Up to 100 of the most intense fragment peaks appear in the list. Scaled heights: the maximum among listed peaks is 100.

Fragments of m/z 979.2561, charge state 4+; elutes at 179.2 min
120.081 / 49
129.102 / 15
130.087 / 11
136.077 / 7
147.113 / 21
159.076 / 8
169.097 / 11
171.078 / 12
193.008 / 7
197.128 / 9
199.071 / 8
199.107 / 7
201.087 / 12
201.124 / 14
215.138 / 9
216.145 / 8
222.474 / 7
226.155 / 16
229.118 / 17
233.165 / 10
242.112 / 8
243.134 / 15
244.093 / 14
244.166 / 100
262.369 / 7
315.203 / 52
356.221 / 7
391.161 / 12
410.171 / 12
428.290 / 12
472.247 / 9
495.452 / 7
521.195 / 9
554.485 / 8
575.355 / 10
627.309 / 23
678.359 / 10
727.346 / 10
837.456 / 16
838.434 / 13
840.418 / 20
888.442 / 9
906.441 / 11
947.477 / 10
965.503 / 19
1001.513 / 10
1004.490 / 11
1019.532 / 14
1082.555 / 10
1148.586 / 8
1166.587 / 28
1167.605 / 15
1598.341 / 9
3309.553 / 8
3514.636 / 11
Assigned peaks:
  120.081 imm(F)
  129.102 y1-H2O
  130.087 y1-NH3
  136.077 imm(Y)
  147.113 y1
  159.076 int. SA
  169.097 int. AP
  197.128 int. LT-H2O
  201.087 int. AE
  201.124 a2
  215.138 int. LT
  226.155 y2-H2O
  229.118 b2
  243.134 int. LE
  244.093 int. QD
  244.166 y2
  315.203 y3
  356.221 int. LEI
  391.161 int. QDF
  410.171 int. DFF
  428.290 y4
  575.355 y5
  678.359 b7
  727.346 int. PYHSLE
  837.456 y7
  888.442 b9-H2O
  906.441 b9
  965.503 y8
  1001.513 b10-H2O
  1019.532 b10
  1148.586 b11-H2O
  1166.587 b11
  1167.605 y21-NH3++
Rank 1: EVLGAHANNLFPYHSLEIIELTSAESIQDFFLAPK (confidence 90%)
Modifications: none
Chemical formula: C181H273N43O54
Explained intensity: 72%
Cleavages seen: 12 of 34
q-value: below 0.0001

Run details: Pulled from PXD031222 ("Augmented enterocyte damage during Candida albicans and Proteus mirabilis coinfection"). The study's record names Candida albicans and Proteus mirabilis HI4320. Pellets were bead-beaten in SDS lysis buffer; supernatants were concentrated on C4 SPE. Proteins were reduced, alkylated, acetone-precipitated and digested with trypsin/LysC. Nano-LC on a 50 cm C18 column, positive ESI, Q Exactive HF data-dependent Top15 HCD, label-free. Recorded for this sample: strain: HI4320; medium: KBM cell culture medium; treatment: none (unconditioned medium); time: 5 h. Protease for the digest: trypsin. Data were collected on Q Exactive HF.